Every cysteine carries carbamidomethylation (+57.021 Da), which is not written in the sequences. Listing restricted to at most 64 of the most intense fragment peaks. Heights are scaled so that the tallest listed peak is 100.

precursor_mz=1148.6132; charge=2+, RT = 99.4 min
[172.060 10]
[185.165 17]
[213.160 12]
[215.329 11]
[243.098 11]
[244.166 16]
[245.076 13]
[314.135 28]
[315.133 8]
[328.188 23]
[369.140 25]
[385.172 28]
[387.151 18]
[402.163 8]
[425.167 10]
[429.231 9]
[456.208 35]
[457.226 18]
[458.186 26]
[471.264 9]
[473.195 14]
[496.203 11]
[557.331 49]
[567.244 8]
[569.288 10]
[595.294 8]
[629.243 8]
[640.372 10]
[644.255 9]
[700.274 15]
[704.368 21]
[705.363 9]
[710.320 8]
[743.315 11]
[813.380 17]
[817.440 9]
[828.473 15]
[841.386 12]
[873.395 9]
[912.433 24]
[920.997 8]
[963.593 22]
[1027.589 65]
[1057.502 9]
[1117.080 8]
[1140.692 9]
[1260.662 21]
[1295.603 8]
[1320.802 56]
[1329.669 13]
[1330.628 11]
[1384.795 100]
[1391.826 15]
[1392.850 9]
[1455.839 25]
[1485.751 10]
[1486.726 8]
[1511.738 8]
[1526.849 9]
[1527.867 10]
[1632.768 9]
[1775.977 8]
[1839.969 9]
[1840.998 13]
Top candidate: LVDEPTDAAPFLPLLM[Oxidation]PALEK, 99%
Chemical formula: C106H170N22O32S; Calculated monoisotopic mass: 2295.2072 Da; Precursor error: +2.0 ppm; Backbone bonds with an ion: 11 of 20; Neutral mass: 2295.212 Da; Stretches of unproven order: L1-V2, P5-D7, P10-F11, P13-L14, P17-K21
Peak labels:
[172.060 10] ?
[185.165 17] a2+
[213.160 12] b2+
[215.329 11] ?
[243.098 11] ?
[244.166 16] ?
[245.076 13] ?
[314.135 28] int. PTD
[315.133 8] ?
[328.188 23] b3+
[369.140 25] ?
[385.172 28] int. PTDA
[387.151 18] ?
[402.163 8] ?
[425.167 10] ?
[429.231 9] ?
[456.208 35] int. PTDAA
[457.226 18] b4+
[458.186 26] ?
[471.264 9] int. PLLM[Oxidation]
[473.195 14] ?
[496.203 11] ?
[557.331 49] y5+
[567.244 8] ?
[569.288 10] ?
[595.294 8] ?
[629.243 8] ?
[640.372 10] y6-CH4SO+
[644.255 9] ?
[700.274 15] ?
[704.368 21] y6+
[705.363 9] ?
[710.320 8] ?
[743.315 11] ?
[813.380 17] ?
[817.440 9] y7+
[828.473 15] ?
[841.386 12] b8+
[873.395 9] ?
[912.433 24] b9+
[920.997 8] ?
[963.593 22] y9-CH4SO+
[1027.589 65] y9+
[1057.502 9] ?
[1117.080 8] ?
[1140.692 9] y10+
[1260.662 21] ?
[1295.603 8] ?
[1320.802 56] y12-CH4SO+
[1329.669 13] ?
[1330.628 11] ?
[1384.795 100] y12+
[1391.826 15] y13-CH4SO+
[1392.850 9] ?
[1455.839 25] y13+
[1485.751 10] ?
[1486.726 8] ?
[1511.738 8] ?
[1526.849 9] y14+
[1527.867 10] ?
[1632.768 9] ?
[1775.977 8] ?
[1839.969 9] y17+
[1840.998 13] ?

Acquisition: The sample derives from Ectocarpus siliculosus. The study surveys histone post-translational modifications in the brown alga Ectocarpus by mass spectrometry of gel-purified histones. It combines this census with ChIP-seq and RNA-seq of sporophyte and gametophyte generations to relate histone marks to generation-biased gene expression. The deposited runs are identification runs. Sample conditions: strain: Ec32; material: histones from isolated nuclei; extract: acid-extracted histones, SDS-PAGE gel band, protease digest. Digestion: trypsin. For these measurements the instrument was Q Exactive HF-X and fragmentation was done by HCD.